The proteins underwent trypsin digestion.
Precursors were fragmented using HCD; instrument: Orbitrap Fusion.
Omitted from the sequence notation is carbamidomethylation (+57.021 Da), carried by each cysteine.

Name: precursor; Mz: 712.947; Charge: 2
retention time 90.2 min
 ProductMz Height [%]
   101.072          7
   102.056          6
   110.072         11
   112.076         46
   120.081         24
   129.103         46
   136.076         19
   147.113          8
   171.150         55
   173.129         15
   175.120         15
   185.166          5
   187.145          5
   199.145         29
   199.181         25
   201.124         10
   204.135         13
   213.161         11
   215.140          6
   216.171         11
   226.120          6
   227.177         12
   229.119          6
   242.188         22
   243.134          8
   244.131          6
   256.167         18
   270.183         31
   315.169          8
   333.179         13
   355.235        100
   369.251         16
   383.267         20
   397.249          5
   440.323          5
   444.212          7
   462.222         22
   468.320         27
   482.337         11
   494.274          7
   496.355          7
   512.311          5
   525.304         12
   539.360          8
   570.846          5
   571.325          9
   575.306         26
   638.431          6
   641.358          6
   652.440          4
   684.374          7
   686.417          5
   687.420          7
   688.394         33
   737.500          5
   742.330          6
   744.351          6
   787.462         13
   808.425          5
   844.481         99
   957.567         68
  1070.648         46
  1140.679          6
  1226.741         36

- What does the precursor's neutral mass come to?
  Take the m/z, subtract 1.00728, multiply what remains by 2, and you get 1423.879 Da.

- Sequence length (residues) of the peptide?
  13 amino acid residues.

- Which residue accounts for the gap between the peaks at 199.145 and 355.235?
  Spacing 156.090 -> lysine (K) with formylation, residue mass 156.090.

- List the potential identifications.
  VVK[+27.9949]LLGVIIEEGK [0.90]

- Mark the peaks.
  147.113 y1, 204.135 y2, 333.179 y3, 462.222 y4, 575.306 y5, 688.394 y6, 787.462 y7, 844.481 y8, 957.567 y9, 1070.648 y10, 1226.741 y11, 199.145 b2, 355.235 b3, 468.320 b4, 638.431 b6, 737.500 b7, 369.251 b7 2+, 482.337 b9 2+, 129.103 y1-H2O, 315.169 y3-H2O, 444.212 y4-H2O, 171.150 a2, 440.323 a4, 185.166 VI-CO internal, 199.181 LL-CO internal, 213.161 VI internal, 215.140 IE-CO internal, 227.177 LL internal, 242.188 K[+27.9949]L-CO internal, 243.134 IE internal, 256.167 VK[+27.9949] internal, 270.183 K[+27.9949]L internal, 383.267 K[+27.9949]LL internal, 102.056 immonium E

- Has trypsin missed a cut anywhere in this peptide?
  Count: 0.

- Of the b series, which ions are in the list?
  b2, b3, b4, b6, b7 and b9.

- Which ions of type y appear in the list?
  y1, y2, y3, y4, y5, y6, y7, y8, y9, y10 and y11.